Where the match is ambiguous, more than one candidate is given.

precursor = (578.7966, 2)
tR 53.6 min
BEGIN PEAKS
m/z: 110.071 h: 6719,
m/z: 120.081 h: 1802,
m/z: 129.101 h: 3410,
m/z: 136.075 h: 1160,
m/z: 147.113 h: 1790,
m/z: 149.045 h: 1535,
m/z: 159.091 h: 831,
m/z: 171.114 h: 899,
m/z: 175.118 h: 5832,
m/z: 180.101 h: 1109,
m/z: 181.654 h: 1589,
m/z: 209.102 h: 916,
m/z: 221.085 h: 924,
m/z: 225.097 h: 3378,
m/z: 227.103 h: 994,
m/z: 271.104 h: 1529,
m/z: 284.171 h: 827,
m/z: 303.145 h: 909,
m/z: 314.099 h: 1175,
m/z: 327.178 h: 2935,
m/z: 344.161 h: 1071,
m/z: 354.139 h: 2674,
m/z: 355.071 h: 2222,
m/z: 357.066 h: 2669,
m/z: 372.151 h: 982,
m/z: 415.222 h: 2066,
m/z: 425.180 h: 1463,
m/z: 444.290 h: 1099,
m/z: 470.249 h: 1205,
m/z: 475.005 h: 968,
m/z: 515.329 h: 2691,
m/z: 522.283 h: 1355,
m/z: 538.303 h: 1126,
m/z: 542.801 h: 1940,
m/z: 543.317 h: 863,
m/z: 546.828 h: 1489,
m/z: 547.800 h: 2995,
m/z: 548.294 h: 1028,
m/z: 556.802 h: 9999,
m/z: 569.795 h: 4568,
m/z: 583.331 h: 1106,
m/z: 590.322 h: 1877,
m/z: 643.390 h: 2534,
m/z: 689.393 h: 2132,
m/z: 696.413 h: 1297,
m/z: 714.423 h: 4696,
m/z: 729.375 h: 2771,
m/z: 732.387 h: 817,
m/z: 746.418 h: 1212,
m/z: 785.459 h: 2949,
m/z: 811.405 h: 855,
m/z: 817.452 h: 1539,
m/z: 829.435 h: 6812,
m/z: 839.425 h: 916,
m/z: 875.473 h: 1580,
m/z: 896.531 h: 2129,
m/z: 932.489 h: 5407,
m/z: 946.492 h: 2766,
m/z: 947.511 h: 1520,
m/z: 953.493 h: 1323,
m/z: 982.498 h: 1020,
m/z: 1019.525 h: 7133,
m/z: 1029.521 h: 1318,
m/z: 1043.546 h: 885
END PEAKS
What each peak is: {"110.071": "immonium H", "159.091": "immonium W", "175.118": "y1+", "225.097": "b2+", "569.795": "precursor-H2O++", "590.322": "y6+", "689.393": "y7+", "875.473": "y8+", "932.489": "y9+", "1019.525": "y10+"}
Proposed sequence: HSGWVSGALSR
P(correct): 99%
Alternative assignments: -
PTMs: none; Elemental formula: C50H77N17O15; Explained intensity: 28%; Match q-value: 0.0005; Taxon: Mycobacterium tuberculosis; Residues whose order the peaks leave open: S6-S10

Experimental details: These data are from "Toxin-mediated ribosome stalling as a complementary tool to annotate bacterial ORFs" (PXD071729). Taxon: Mycobacterium tuberculosis H37Rv. enzyme=trypsin. Note that the instrument was Orbitrap Eclipse.